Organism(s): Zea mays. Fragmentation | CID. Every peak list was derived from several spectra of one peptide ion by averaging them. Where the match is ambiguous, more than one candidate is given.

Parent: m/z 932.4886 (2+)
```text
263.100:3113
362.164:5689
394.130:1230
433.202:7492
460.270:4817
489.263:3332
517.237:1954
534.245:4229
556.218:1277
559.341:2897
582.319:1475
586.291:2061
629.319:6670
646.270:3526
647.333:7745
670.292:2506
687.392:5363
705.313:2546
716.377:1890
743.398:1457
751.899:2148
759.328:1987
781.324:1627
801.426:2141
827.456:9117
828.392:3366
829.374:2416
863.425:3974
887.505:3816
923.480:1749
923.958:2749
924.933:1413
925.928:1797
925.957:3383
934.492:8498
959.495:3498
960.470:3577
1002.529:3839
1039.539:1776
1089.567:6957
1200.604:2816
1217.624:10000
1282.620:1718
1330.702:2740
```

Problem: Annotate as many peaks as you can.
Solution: b2 = 263.100, b3 = 362.164, b4 = 433.202, y4 = 460.270, b5 = 534.245, y5 = 559.341, b6-H2O = 629.319, b6 = 647.333, y6 = 687.392, y13++ = 716.377, y14-NH3++ = 743.398, y14++ = 751.899, y15++ = 801.426, y8 = 887.505, precursor-H2O++ = 923.480, precursor-NH3++ = 923.958, y9 = 1002.529, y10 = 1089.567, y11-NH3 = 1200.604, y11 = 1217.624, y12 = 1330.702

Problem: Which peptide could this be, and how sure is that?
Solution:
1. DFVATLQSDSIQVEIAK [almost certain, 99%]

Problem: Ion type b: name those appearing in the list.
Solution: b2, b3, b4, b5 and b6.

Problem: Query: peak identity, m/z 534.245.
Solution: That peak, m/z 534.245, is b5: the first 5 residues (DFVAT), charge 1+.

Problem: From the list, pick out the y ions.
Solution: y4, y5, y6, y8, y9, y10, y11, y12, y13, y14 and y15.